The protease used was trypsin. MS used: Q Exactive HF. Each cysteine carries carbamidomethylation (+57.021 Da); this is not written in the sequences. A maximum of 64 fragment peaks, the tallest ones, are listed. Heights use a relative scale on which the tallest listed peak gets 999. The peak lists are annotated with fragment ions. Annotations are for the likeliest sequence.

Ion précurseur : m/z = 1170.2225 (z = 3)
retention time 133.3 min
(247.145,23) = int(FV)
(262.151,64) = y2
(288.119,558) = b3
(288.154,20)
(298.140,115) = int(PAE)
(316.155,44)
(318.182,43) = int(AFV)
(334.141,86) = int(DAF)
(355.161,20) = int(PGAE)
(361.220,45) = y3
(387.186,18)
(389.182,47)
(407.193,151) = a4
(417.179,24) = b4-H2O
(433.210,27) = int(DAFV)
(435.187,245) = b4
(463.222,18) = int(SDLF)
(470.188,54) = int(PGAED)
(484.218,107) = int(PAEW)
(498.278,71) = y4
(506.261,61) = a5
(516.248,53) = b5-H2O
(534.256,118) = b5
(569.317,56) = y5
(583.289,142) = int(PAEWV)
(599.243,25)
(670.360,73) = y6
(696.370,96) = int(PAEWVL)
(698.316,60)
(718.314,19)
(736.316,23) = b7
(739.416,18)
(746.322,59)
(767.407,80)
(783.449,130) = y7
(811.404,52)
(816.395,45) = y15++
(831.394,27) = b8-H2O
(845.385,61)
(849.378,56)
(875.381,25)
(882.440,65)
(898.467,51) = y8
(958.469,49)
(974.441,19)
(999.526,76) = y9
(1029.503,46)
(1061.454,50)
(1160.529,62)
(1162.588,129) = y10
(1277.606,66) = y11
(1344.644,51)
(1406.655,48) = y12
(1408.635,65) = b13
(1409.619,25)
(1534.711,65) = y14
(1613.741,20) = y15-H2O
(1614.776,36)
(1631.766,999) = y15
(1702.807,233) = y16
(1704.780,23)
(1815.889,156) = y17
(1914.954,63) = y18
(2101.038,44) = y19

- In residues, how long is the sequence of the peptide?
  It contains 32 residues.

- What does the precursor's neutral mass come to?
  3507.646 Da, i.e. (m/z − 1.00728) × 3.

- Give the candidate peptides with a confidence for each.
  * TDAFVSDLFDPAEWVLAPGAEDYTDITAHVSR 0.99

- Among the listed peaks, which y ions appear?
  y2, y3, y4, y5, y6, y7, y8, y9, y10, y11, y12, y14, y15, y16, y17, y18 and y19.